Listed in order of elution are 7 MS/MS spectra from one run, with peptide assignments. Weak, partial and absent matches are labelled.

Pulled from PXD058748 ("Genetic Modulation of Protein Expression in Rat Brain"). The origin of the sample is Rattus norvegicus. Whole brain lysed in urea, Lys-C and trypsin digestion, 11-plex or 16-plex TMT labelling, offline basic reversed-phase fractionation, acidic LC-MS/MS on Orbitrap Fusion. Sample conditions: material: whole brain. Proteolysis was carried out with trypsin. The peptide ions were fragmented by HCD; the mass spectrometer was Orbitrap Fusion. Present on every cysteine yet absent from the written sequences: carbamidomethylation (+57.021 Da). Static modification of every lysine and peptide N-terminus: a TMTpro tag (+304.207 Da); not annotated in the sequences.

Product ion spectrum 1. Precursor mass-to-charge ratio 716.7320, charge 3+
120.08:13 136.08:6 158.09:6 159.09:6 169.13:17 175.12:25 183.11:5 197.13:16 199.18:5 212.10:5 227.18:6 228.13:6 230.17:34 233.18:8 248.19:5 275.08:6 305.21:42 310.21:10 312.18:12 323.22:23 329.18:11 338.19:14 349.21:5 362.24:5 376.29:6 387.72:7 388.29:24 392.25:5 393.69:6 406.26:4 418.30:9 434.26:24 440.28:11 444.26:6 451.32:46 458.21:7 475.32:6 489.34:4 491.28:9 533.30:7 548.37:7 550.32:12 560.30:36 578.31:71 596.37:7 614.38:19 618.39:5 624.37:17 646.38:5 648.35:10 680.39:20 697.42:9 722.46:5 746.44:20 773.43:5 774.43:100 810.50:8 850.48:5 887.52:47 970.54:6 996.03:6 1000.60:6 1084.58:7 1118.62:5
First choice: EGSPVLLNCLM(ox)YK
Confidence in the match: 0.90
Identified fragments:
120.08 13 unassigned
136.08 6 Imm-Y
158.09 6 unassigned
159.09 6 unassigned
169.13 17 int(PV-CO)
175.12 25 unassigned
183.11 5 unassigned
197.13 16 int(PV)
199.18 5 int(LL-CO)
212.10 5 unassigned
227.18 6 int(LL)
228.13 6 int(LN)
230.17 34 unassigned
233.18 8 unassigned
248.19 5 unassigned
275.08 6 int(NC)
305.21 42 cleaved tag
310.21 10 int(PVL)
312.18 12 unassigned
323.22 23 unassigned
329.18 11 unassigned
338.19 14 unassigned
349.21 5 unassigned
362.24 5 unassigned
376.29 6 unassigned
387.72 7 unassigned
388.29 24 unassigned
392.25 5 unassigned
393.69 6 unassigned
406.26 4 a1
418.30 9 unassigned
434.26 24 b1
440.28 11 unassigned
444.26 6 unassigned
451.32 46 y1
458.21 7 unassigned
475.32 6 unassigned
489.34 4 unassigned
491.28 9 b2
533.30 7 unassigned
548.37 7 unassigned
550.32 12 a3
560.30 36 b3-H2O
578.31 71 b3
596.37 7 y2-H2O
614.38 19 y2
618.39 5 unassigned
624.37 17 unassigned
646.38 5 unassigned
648.35 10 unassigned
680.39 20 unassigned
697.42 9 y3-CH4SO
722.46 5 unassigned
746.44 20 a5
773.43 5 unassigned
774.43 100 b5
810.50 8 y4-CH4SO
850.48 5 unassigned
887.52 47 b6
970.54 6 y5-CH4SO
996.03 6 unassigned
1000.60 6 b7
1084.58 7 y6-CH4SO
1118.62 5 unassigned

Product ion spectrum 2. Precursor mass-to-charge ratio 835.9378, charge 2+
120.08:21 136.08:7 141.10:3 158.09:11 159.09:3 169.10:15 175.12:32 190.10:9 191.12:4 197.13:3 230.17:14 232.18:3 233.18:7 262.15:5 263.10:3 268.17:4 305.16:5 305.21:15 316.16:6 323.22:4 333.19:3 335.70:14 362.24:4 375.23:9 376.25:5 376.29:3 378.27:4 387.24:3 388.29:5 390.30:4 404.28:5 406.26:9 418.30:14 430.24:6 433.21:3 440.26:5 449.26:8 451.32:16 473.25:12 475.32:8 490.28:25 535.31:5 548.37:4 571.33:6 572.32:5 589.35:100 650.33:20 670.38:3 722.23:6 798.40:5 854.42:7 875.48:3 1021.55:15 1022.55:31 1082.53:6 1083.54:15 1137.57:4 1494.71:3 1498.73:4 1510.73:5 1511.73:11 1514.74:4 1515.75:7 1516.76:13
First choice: TEDFGLDVPAFR
Confidence in the match: 0.99
Identified fragments:
120.08 21 Imm-F
136.08 7 unassigned
141.10 3 int(PA-CO)
158.09 11 y1-NH3
159.09 3 unassigned
169.10 15 int(PA)
175.12 32 y1
190.10 9 unassigned
191.12 4 unassigned
197.13 3 int(VP)
230.17 14 unassigned
232.18 3 unassigned
233.18 7 unassigned
262.15 5 unassigned
263.10 3 int(DF)
268.17 4 int(VPA)
305.16 5 y2-NH3
305.21 15 cleaved tag
316.16 6 int(PAF)
323.22 4 unassigned
333.19 3 unassigned
335.70 14 unassigned
362.24 4 unassigned
375.23 9 unassigned
376.25 5 unassigned
376.29 3 unassigned
378.27 4 a1
387.24 3 unassigned
388.29 5 unassigned
390.30 4 unassigned
404.28 5 unassigned
406.26 9 b1
418.30 14 unassigned
430.24 6 unassigned
433.21 3 int(DFGL)
440.26 5 unassigned
449.26 8 unassigned
451.32 16 unassigned
473.25 12 y4-NH3
475.32 8 unassigned
490.28 25 y4
535.31 5 b2
548.37 4 unassigned
571.33 6 unassigned
572.32 5 y5-NH3
589.35 100 y5
650.33 20 b3
670.38 3 unassigned
722.23 6 unassigned
798.40 5 unassigned
854.42 7 b5
875.48 3 unassigned
1021.55 15 y9
1022.55 31 unassigned
1082.53 6 b7
1083.54 15 unassigned
1137.57 4 unassigned
1494.71 3 unassigned
1498.73 4 unassigned
1510.73 5 unassigned
1511.73 11 unassigned
1514.74 4 unassigned
1515.75 7 unassigned
1516.76 13 unassigned

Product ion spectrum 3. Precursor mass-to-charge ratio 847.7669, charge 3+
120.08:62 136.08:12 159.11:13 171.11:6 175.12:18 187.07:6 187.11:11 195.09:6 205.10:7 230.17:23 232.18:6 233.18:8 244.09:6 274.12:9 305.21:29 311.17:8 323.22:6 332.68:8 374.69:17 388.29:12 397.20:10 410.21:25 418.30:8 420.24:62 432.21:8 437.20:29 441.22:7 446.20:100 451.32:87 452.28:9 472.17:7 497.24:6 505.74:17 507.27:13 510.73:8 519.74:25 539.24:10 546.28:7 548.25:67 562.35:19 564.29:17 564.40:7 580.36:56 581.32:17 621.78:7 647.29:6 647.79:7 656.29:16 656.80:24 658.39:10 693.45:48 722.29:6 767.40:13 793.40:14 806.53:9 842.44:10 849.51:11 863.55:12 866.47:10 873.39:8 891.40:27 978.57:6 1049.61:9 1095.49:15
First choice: DSGM(ox)EDFGFSVADGLLEK
Confidence in the match: 0.90
Identified fragments:
120.08 62 Imm-F
136.08 12 unassigned
159.11 13 unassigned
171.11 6 unassigned
175.12 18 unassigned
187.07 6 unassigned
187.11 11 unassigned
195.09 6 unassigned
205.10 7 unassigned
230.17 23 unassigned
232.18 6 unassigned
233.18 8 unassigned
244.09 6 int(ADG)
274.12 9 unassigned
305.21 29 cleaved tag
311.17 8 unassigned
323.22 6 unassigned
332.68 8 unassigned
374.69 17 unassigned
388.29 12 unassigned
397.20 10 unassigned
410.21 25 unassigned
418.30 8 unassigned
420.24 62 b1
432.21 8 unassigned
437.20 29 unassigned
441.22 7 unassigned
446.20 100 unassigned
451.32 87 y1
452.28 9 unassigned
472.17 7 unassigned
497.24 6 unassigned
505.74 17 unassigned
507.27 13 b2
510.73 8 unassigned
519.74 25 unassigned
539.24 10 unassigned
546.28 7 b3-H2O
548.25 67 unassigned
562.35 19 y2-H2O
564.29 17 b3
564.40 7 unassigned
580.36 56 y2
581.32 17 unassigned
621.78 7 unassigned
647.29 6 unassigned
647.79 7 unassigned
656.29 16 unassigned
656.80 24 unassigned
658.39 10 unassigned
693.45 48 y3
722.29 6 unassigned
767.40 13 unassigned
793.40 14 unassigned
806.53 9 y4
842.44 10 unassigned
849.51 11 unassigned
863.55 12 y5
866.47 10 unassigned
873.39 8 unassigned
891.40 27 b6-CH4SO
978.57 6 y6
1049.61 9 y7
1095.49 15 b8-CH4SO

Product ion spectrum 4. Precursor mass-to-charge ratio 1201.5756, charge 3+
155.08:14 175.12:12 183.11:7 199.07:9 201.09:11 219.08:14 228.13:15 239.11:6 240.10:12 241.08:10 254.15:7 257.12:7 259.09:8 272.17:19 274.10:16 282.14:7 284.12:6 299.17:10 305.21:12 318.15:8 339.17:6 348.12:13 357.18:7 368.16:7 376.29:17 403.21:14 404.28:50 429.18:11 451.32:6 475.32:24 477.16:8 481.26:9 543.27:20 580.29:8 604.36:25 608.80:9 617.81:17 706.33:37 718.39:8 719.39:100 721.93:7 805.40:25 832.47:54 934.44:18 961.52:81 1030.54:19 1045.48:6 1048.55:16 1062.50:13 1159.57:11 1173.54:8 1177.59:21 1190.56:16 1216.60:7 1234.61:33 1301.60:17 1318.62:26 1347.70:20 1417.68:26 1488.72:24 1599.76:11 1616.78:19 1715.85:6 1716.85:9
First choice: VAEDLESEGLM(ox)AEEVQAVQQQEVYGM(ox)MPR
Confidence in the match: 0.80
Close rivals: VAEDLESEGLMAEEVQAVQQQEVYGM(ox)M(ox)PR [0.05]
The fragments leave the site open.
Identified fragments (best match):
155.08 14 unassigned
175.12 12 y1
183.11 7 unassigned
199.07 9 unassigned
201.09 11 int(AE)
219.08 14 int(M(ox)A)
228.13 15 int(VQ)
239.11 6 unassigned
240.10 12 unassigned
241.08 10 int(EE-H2O)
254.15 7 unassigned
257.12 7 int(QQ)
259.09 8 int(EE)
272.17 19 y2
274.10 16 int(SEG)
282.14 7 unassigned
284.12 6 unassigned
299.17 10 int(VQA)
305.21 12 cleaved tag
318.15 8 int(GLM(ox))
339.17 6 int(EVQ-H2O)
348.12 13 int(M(ox)AE)
357.18 7 int(EVQ)
368.16 7 unassigned
376.29 17 a1
403.21 14 y3
404.28 50 b1
429.18 11 unassigned
451.32 6 unassigned
475.32 24 b2
477.16 8 int(M(ox)AEE)
481.26 9 unassigned
543.27 20 y5-CH4SO
580.29 8 unassigned
604.36 25 b3
608.80 9 unassigned
617.81 17 unassigned
706.33 37 y6-CH4SO
718.39 8 unassigned
719.39 100 b4
721.93 7 unassigned
805.40 25 y7-CH4SO
832.47 54 b5
934.44 18 y8-CH4SO
961.52 81 b6
1030.54 19 b7-H2O
1045.48 6 unassigned
1048.55 16 b7
1062.50 13 y9-CH4SO
1159.57 11 b8-H2O
1173.54 8 unassigned
1177.59 21 b8
1190.56 16 y10-CH4SO
1216.60 7 b9-H2O
1234.61 33 b9
1301.60 17 unassigned
1318.62 26 y11-CH4SO
1347.70 20 b10
1417.68 26 y12-CH4SO
1488.72 24 y13-CH4SO
1599.76 11 unassigned
1616.78 19 y14-CH4SO
1715.85 6 y15-CH4SO
1716.85 9 y15-CH4SO iso1

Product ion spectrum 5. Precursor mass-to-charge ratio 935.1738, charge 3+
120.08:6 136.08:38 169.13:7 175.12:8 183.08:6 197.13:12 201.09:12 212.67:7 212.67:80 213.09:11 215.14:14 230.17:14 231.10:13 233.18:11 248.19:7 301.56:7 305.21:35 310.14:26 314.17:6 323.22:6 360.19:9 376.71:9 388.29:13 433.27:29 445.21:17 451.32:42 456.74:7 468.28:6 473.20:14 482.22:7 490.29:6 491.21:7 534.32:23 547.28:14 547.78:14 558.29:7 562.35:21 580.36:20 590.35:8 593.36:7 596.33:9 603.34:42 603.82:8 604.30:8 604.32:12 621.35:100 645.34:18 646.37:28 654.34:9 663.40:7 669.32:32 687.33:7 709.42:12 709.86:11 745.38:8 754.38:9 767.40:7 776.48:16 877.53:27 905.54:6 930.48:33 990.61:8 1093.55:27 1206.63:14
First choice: QTSPPDYLTEAELITLM(ox)EK
Confidence in the match: 0.90
Identified fragments:
120.08 6 unassigned
136.08 38 Imm-Y
169.13 7 unassigned
175.12 8 unassigned
183.08 6 unassigned
197.13 12 unassigned
201.09 12 unassigned
212.67 7 unassigned
212.67 80 unassigned
213.09 11 unassigned
215.14 14 unassigned
230.17 14 unassigned
231.10 13 unassigned
233.18 11 unassigned
248.19 7 unassigned
301.56 7 unassigned
305.21 35 cleaved tag
310.14 26 int(PPD)
314.17 6 int(AEL)
323.22 6 unassigned
360.19 9 unassigned
376.71 9 unassigned
388.29 13 unassigned
433.27 29 b1
445.21 17 unassigned
451.32 42 y1
456.74 7 unassigned
468.28 6 unassigned
473.20 14 int(PPDY)
482.22 7 unassigned
490.29 6 unassigned
491.21 7 unassigned
534.32 23 b2
547.28 14 unassigned
547.78 14 unassigned
558.29 7 unassigned
562.35 21 y2-H2O
580.36 20 y2
590.35 8 unassigned
593.36 7 a3
596.33 9 unassigned
603.34 42 b3-H2O
603.82 8 unassigned
604.30 8 unassigned
604.32 12 b3-NH3
621.35 100 b3
645.34 18 unassigned
646.37 28 unassigned
654.34 9 unassigned
663.40 7 y3-CH4SO
669.32 32 unassigned
687.33 7 int(PPDYLT)
709.42 12 unassigned
709.86 11 unassigned
745.38 8 unassigned
754.38 9 unassigned
767.40 7 unassigned
776.48 16 y4-CH4SO
877.53 27 y5-CH4SO
905.54 6 unassigned
930.48 33 b6
990.61 8 y6-CH4SO
1093.55 27 b7
1206.63 14 b8

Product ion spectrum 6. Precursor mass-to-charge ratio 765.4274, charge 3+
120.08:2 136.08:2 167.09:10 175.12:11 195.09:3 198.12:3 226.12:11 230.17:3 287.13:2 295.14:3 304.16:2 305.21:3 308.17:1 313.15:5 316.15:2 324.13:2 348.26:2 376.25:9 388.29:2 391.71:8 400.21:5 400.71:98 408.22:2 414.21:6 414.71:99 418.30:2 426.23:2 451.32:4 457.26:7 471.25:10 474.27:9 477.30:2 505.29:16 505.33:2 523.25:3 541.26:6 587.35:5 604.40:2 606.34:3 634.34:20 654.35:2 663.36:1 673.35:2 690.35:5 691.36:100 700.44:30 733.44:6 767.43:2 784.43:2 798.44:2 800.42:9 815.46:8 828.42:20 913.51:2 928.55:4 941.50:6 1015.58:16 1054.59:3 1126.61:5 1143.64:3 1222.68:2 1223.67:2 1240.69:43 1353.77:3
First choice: AEEGHLIPQSLDLIGLER
Confidence in the match: 0.99
Identified fragments:
120.08 2 unassigned
136.08 2 unassigned
167.09 10 int(GH-CO)
175.12 11 y1
195.09 3 int(GH)
198.12 3 int(PQ-CO)
226.12 11 int(PQ)
230.17 3 unassigned
287.13 2 y2-NH3
295.14 3 int(PQS-H2O)
304.16 2 y2
305.21 3 cleaved tag
308.17 1 int(GHL)
313.15 5 int(PQS)
316.15 2 int(SLD)
324.13 2 int(EGH)
348.26 2 a1
376.25 9 b1
388.29 2 unassigned
391.71 8 unassigned
400.21 5 unassigned
400.71 98 unassigned
408.22 2 unassigned
414.21 6 unassigned
414.71 99 b5^2
418.30 2 unassigned
426.23 2 int(IPQS)
451.32 4 unassigned
457.26 7 unassigned
471.25 10 b6^2
474.27 9 y4
477.30 2 a2
505.29 16 b2
505.33 2 unassigned
523.25 3 unassigned
541.26 6 int(PQSLD)
587.35 5 y5
604.40 2 unassigned
606.34 3 a3
634.34 20 b3
654.35 2 int(PQSLDL)
663.36 1 a4
673.35 2 b4-H2O
690.35 5 unassigned
691.36 100 b4
700.44 30 y6
733.44 6 unassigned
767.43 2 unassigned
784.43 2 unassigned
798.44 2 y7-NH3
800.42 9 a5
815.46 8 y7
828.42 20 b5
913.51 2 a6
928.55 4 y8
941.50 6 b6
1015.58 16 y9
1054.59 3 b7
1126.61 5 y10-NH3
1143.64 3 y10
1222.68 2 y11-H2O
1223.67 2 y11-NH3
1240.69 43 y11
1353.77 3 y12

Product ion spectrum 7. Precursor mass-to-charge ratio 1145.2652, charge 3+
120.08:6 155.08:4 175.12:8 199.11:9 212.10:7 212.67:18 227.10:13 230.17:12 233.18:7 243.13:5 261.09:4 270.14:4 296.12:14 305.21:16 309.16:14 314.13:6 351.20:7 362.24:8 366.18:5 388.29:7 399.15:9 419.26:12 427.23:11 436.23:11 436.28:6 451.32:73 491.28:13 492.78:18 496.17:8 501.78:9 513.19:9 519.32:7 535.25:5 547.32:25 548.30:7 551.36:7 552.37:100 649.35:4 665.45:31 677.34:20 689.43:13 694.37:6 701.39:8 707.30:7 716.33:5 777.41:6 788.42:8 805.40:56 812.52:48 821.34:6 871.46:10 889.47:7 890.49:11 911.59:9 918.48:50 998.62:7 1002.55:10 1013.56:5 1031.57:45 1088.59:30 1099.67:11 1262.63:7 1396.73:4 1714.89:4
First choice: GEGEQLLGPPNPEGDNPESITSVFITK
Confidence in the match: 0.99
Identified fragments:
120.08 6 Imm-F
155.08 4 int(GP)
175.12 8 unassigned
199.11 9 int(PE-CO)
212.10 7 int(PN)
212.67 18 unassigned
227.10 13 int(PE)
230.17 12 unassigned
233.18 7 unassigned
243.13 5 unassigned
261.09 4 unassigned
270.14 4 unassigned
296.12 14 int(PES-H2O)
305.21 16 cleaved tag
309.16 14 int(PPN)
314.13 6 int(PES)
351.20 7 unassigned
362.24 8 b1
366.18 5 int(GPPN)
388.29 7 unassigned
399.15 9 int(PEGD)
419.26 12 unassigned
427.23 11 unassigned
436.23 11 unassigned
436.28 6 unassigned
451.32 73 y1
491.28 13 b2
492.78 18 unassigned
496.17 8 unassigned
501.78 9 unassigned
513.19 9 int(PEGDN)
519.32 7 unassigned
535.25 5 int(PPNPE)
547.32 25 unassigned
548.30 7 b3
551.36 7 unassigned
552.37 100 y2
649.35 4 a4
665.45 31 y3
677.34 20 b4
689.43 13 unassigned
694.37 6 unassigned
701.39 8 unassigned
707.30 7 unassigned
716.33 5 unassigned
777.41 6 a5
788.42 8 unassigned
805.40 56 b5
812.52 48 y4
821.34 6 unassigned
871.46 10 unassigned
889.47 7 unassigned
890.49 11 a6
911.59 9 y5
918.48 50 b6
998.62 7 y6
1002.55 10 unassigned
1013.56 5 b7-H2O
1031.57 45 b7
1088.59 30 b8
1099.67 11 y7
1262.63 7 unassigned
1396.73 4 b11
1714.89 4 unassigned